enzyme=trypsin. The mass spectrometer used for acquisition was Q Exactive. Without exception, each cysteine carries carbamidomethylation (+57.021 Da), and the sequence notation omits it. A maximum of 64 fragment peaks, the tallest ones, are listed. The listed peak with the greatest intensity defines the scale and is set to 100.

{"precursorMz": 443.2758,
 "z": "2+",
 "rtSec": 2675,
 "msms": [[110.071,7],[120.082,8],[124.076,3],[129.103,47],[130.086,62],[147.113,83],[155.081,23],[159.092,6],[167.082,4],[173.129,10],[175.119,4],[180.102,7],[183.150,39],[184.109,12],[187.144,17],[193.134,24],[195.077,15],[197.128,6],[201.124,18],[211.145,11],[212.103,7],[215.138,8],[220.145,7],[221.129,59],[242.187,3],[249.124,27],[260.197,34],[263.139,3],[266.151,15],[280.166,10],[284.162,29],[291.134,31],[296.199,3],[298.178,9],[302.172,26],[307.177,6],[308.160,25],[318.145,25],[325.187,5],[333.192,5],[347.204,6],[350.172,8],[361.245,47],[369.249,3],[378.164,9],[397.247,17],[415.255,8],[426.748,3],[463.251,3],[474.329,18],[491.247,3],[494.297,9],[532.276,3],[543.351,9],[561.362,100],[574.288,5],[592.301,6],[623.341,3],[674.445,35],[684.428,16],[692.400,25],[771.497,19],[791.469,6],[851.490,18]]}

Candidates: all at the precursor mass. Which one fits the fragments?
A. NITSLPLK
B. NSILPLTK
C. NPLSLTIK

C = NPLSLTIK.

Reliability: secure
Peaks accounted for: y1 (147.113), y2 (260.197), y3 (361.245), y4 (474.329), y5 (561.362), y6 (674.445), y7 (771.497), b2 (212.103), b3 (325.187), y1-H2O (129.103), y1-NH3 (130.086), y2-H2O (242.187), y5-H2O (543.351), b2-NH3 (195.077), b3-H2O (307.177), b3-NH3 (308.160), a2 (184.109), internal-LS-CO (173.129), internal-PL-CO (183.150), internal-LT-CO (187.144), internal-LT-H2O (197.128), internal-LS (201.124), internal-PL (211.145), internal-LT (215.138), internal-PLS-H2O (280.166), internal-SLT-H2O (284.162), internal-PLS (298.178), internal-SLT (302.172), internal-LSLT (415.255)